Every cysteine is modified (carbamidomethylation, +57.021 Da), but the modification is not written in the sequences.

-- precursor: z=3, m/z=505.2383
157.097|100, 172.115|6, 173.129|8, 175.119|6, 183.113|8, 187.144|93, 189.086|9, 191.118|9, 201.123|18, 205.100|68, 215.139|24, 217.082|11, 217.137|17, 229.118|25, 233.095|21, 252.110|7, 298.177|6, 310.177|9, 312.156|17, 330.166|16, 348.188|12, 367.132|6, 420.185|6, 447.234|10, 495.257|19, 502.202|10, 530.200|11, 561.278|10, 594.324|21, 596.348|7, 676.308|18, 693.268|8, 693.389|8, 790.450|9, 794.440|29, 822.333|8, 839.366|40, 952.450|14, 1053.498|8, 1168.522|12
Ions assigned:
310.177	y2 +YK
447.234	y3 +H
561.278	y4 +N
676.308	y5 +D
839.366	y6 +Y
420.185	y6 2+
952.450	y7 +L
1053.498	y8 +T
1168.522	y9 +D
233.095	b2 +TM
822.333	y6-NH3
205.100	a2
312.156	internal-IDT-H2O
330.166	internal-IDT
367.132	internal-DNH
530.200	internal-YDNH
Match: TMIDTLYDNHYK
Certainty: 0.99
Calculated mass: 1512.6919 Da | Mass error: +0.8 ppm | Observed mass: 1512.693 Da | Specificity: one end was not made by the enzyme

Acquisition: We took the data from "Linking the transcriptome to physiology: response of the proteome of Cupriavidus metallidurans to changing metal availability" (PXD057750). The origin of the sample is Cupriavidus metallidurans CH34. Peptides were produced with trypsin as the protease. Tandem mass spectra were obtained on Orbitrap Exploris 480 by means of HCD fragmentation.